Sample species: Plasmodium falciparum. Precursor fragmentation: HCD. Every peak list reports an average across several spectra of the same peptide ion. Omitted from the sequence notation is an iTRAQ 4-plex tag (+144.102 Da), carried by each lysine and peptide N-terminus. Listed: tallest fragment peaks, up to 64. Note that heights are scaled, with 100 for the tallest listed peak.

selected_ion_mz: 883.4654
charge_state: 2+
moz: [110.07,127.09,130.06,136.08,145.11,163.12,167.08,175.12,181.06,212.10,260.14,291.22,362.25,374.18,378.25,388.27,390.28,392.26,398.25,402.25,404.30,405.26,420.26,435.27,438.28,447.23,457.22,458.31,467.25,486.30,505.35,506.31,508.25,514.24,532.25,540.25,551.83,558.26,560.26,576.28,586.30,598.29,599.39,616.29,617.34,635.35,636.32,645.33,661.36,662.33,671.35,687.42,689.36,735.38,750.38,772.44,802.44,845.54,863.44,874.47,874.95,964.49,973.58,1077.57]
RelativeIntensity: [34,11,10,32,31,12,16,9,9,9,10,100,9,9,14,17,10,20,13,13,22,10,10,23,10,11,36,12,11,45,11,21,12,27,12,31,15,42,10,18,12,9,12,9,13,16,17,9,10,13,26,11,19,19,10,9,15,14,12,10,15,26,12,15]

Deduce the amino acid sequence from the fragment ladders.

The uncharged mass of the precursor at m/z 883.4654 (2+) is 1764.916 Da.

In the y series, reading runs from the C-terminus and begins at water plus a proton (19.018):
y1 175.12: +156.10 = R
y(n) 508.25: +333.13 = a mass that would fit F + W, or M(+15.99) + W
y(n) 636.32: +128.07 = Q
y(n) 735.38: +99.06 = V
y(n) 863.44: +128.06 = Q
y(n) 964.49: +101.05 = T
y(n) 1077.57: +113.08 = L/I
Gap between the last y ion and the whole peptide (MH+): 688.35 = an open gap

b ions in order from the N-terminus, measured from a proton (1.007):
b1 260.14: +259.13 = D with the terminal +144.10
b2 374.18: +114.04 = N
b4 576.28: +202.10 = maybe T + T
b5 689.36: +113.08 = L/I
b6 802.44: +113.08 = L/I

From these steps alone: DN<gap 202.10>LLTQVQ<gap 333.13>R. Mass does not tell L from I, so L stands for either.

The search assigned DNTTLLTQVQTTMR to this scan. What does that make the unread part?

202.10 = TT (calculated 202.095)
333.13 = TTM (calculated 333.136)
Whole peptide: calculated 1764.916 Da, measured 1764.916.

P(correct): 0.99
Marked peaks: b4-H2O 558.26 | b3-H2O 457.22 | intact tag 145.11 | b5-H2O 671.35 | y8 964.49 | y6 735.38 | b5 689.36 | b4 576.28 | y5 636.32 | b6 802.44 | y9 1077.57 | p-NH3^2+ 874.95 | y7 863.44 | y4 508.25 | a3 447.23 | b1 260.14 | a5 661.36 | y1 175.12 | b2 374.18